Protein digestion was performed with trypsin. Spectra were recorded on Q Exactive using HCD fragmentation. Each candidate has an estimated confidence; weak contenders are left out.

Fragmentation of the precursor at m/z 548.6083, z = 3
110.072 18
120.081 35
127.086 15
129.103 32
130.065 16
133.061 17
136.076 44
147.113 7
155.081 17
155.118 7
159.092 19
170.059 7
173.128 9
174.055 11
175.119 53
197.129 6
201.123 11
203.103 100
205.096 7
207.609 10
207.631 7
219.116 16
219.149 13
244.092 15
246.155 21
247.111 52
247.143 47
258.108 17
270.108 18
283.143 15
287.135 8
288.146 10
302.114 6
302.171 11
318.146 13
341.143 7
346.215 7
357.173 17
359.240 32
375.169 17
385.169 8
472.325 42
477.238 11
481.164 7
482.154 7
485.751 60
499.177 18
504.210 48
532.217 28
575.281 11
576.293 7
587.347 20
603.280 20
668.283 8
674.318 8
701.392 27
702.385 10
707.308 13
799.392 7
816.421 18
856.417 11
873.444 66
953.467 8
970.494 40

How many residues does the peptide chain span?
It contains 15 residues.

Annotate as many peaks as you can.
[(175.12, "y1"), (246.16, "y2"), (359.24, "y3"), (472.33, "y4"), (587.35, "y5"), (701.39, "y6"), (816.42, "y7"), (873.44, "y8"), (970.49, "y9"), (485.75, "y9++"), (247.11, "b2"), (375.17, "b3"), (504.21, "b4"), (603.28, "b5"), (674.32, "b6"), (799.39, "y7-NH3"), (856.42, "y8-NH3"), (953.47, "y9-NH3"), (477.24, "y9-NH3++"), (219.12, "a2"), (575.28, "a5"), (127.09, "internal-PG-CO"), (155.08, "internal-PG"), (258.11, "internal-QE"), (270.11, "internal-PGD"), (341.14, "internal-APGD"), (499.18, "internal-PGDND")]

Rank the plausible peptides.
#1 M[Oxidation]VQEVAPGDNDLLAR	secure

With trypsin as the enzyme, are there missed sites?
None.